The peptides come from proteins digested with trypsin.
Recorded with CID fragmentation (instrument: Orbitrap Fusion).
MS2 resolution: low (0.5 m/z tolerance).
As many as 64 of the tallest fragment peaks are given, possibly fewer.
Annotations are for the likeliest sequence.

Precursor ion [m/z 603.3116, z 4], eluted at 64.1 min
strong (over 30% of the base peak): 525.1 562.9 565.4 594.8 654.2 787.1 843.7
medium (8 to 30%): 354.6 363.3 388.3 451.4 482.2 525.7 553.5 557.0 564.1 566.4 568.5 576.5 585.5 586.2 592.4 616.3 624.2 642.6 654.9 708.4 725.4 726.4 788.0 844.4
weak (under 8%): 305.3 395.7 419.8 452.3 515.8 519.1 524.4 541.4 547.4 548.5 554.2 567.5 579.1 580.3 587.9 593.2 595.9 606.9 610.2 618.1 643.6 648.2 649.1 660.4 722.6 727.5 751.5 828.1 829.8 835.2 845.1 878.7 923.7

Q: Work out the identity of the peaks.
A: b12(3+) 562.9; b12(2+) 843.7; y2 565.4; b14(3+) 654.2; b11(2+) 787.1; b13(3+) 616.3; y3 725.4; y1 451.4; y3(2+) 363.3; b9(2+) 642.6; y13(3+) 624.2; y2 13C 566.4; y3 13C 726.4; b10(3+) 482.2; y3-NH3 708.4; b10(2+) 722.6; y1 13C 452.3; b13(2+) 923.7; b2 541.4; y2-H2O 547.4; y11(2+) 828.1

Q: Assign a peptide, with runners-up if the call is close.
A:
1) (+304.21)-VHSQGPHHVC(+57.02)ELC(+57.02)NK(+304.21), 99%

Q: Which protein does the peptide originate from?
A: Myc-associated zinc finger protein (MAZ, P56270), residues 412 to 426.

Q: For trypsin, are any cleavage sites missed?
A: It has none.